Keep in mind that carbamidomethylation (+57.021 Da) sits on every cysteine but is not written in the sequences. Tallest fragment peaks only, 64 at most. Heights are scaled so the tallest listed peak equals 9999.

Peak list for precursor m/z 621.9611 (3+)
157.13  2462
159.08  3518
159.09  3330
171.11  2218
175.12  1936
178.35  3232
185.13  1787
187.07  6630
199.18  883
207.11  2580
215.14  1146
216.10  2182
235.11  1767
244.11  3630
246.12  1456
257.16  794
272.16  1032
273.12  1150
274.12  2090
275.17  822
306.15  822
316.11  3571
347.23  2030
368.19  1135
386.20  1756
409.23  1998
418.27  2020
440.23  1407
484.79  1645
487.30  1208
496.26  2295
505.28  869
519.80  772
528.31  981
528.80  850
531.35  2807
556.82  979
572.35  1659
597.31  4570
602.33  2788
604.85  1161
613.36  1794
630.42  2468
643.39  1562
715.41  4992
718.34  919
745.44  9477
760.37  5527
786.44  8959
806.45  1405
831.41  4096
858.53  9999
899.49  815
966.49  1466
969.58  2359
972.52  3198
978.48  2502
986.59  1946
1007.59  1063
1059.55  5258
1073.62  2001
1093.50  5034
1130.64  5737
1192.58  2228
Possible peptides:
* GEELGWVDFAYTSPHR, probability 0.99
Precursor mass error: +1.5 ppm | Matched intensity: 29% | Measured neutral mass: 1862.861 Da
Annotation: 159.08 [a2], 159.09 [imm. W], 175.12 [y1], 187.07 [b2], 316.11 [b3], 409.23 [y3], 496.26 [y4], 597.31 [y5], 718.34 [y12²⁺], 760.37 [y6], 831.41 [y7], 978.48 [y8], 1093.50 [y9], 1192.58 [y10]
Further peaks fit a co-eluting peptide: LGSQLDVLASIK (2+), giving 171.11 [b2], 347.23 [y3], 386.20 [b4], 418.27 [y4], 531.35 [y5], 630.42 [y6], 745.44 [y7], 858.53 [y8], 986.59 [y9], 1073.62 [y10], 1130.64 [y11]

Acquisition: The sample was prepared from Arabidopsis thaliana. The sample: material: whole seedlings; time: 11 days old. The protein sample was treated with trypsin for digestion. Acquisition: HCD on Orbitrap Fusion Lumos.